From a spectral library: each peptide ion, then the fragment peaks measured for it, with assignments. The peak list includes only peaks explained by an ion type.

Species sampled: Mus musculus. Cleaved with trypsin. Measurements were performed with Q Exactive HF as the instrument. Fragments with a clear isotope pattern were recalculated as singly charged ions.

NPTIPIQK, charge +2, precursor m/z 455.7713
147.113 8 y1
171.113 2 int(PT-CO)
181.097 2 int(PT-H2O)
183.149 9 int(IP-CO)
184.108 5 a2
195.077 9 b2-NH3
199.108 4 int(PT)
211.144 6 int(IP)
212.103 7 b2
243.158 8 y4++
258.145 13 y2-NH3
275.171 13 y2
294.181 1 int(PTI-H2O)
295.140 9 b3-H2O
312.192 2 int(PTI)
313.151 1 b3
339.203 12 int(PIQ)
388.256 5 y3
467.298 1 y4-H2O
485.308 100 y4
598.393 15 y5
699.443 14 y6
796.493 20 y7
Reliability: 99%

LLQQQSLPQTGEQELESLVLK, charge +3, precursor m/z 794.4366
147.113 37 y1
199.180 9 a2
227.175 10 b2
260.197 27 y2
327.166 9 int(PQT)
359.264 6 y3
385.184 5 int(QQQ)
416.175 4 int(QTGE)
513.231 5 int(PQTGE)
559.381 26 y5
611.352 8 b5
641.287 6 int(PQTGEQ)
680.372 9 b6-H2O
688.425 20 y6
698.385 9 b6
801.507 32 y7
811.467 26 b7
930.544 10 y8
1244.675 7 y11
1345.724 30 y12
1552.817 18 y14-H2O
1570.833 100 y14
Reliability: 99%